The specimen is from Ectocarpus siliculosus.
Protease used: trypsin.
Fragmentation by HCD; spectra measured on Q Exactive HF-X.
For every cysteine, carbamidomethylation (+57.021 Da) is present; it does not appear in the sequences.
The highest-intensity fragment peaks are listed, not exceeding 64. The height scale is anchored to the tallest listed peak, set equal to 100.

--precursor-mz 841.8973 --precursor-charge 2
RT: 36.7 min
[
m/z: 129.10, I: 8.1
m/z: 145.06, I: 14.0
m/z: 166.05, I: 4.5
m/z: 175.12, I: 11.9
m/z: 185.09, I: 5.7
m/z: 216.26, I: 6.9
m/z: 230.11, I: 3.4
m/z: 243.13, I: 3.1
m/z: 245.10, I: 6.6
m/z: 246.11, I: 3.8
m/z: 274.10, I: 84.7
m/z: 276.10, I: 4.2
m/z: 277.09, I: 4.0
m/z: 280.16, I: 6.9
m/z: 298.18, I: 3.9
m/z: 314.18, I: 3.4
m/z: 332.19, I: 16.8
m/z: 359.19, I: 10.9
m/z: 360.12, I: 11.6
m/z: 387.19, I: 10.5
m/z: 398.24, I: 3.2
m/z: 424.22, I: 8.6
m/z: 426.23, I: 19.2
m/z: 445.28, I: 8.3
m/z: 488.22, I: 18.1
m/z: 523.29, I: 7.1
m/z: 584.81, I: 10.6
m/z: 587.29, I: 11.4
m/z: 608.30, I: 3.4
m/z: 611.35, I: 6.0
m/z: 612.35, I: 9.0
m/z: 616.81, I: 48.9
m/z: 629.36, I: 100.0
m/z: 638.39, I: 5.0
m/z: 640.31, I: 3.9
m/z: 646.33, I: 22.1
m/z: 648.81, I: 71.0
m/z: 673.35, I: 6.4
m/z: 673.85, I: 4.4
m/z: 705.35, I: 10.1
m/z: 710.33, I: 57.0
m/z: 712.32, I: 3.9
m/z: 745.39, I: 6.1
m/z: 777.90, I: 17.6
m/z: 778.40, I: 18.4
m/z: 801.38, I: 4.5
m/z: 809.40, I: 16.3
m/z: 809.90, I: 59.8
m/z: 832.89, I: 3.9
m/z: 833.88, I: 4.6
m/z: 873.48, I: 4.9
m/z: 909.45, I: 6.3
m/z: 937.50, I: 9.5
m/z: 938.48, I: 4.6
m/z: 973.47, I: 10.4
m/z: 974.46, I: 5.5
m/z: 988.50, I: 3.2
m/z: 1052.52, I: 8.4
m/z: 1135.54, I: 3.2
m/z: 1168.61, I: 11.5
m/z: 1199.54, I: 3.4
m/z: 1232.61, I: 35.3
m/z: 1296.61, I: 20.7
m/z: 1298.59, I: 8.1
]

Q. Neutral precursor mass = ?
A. The neutral mass is 1681.780 Da, from (m/z − 1.00728) × 2.

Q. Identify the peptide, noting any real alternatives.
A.
1) SGEIPM(ox)DKVPYM(ox)QR	firm

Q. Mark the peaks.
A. 145.06: b(2), 175.12: y(1), 246.11: a(3), 274.10: b(3), 359.19: a(4), 360.12: internal-PM(ox)D, 387.19: b(4), 488.22: internal-PM(ox)DK, 587.29: internal-PM(ox)DKV, 608.30: b(11)-H2O++, 616.81: y(10)-CH4SO++, 646.33: y(5)-CH4SO, 648.81: y(10)++, 673.35: y(11)-CH4SO++, 705.35: y(11)++, 710.33: y(5), 809.40: y(6), 809.90: parent-CH4SO++, 832.89: parent-H2O++, 937.50: y(7), 973.47: b(9), 1052.52: y(8), 1199.54: y(9), 1232.61: y(10)-CH4SO, 1296.61: y(10)

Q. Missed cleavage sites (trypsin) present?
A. 1: after K8.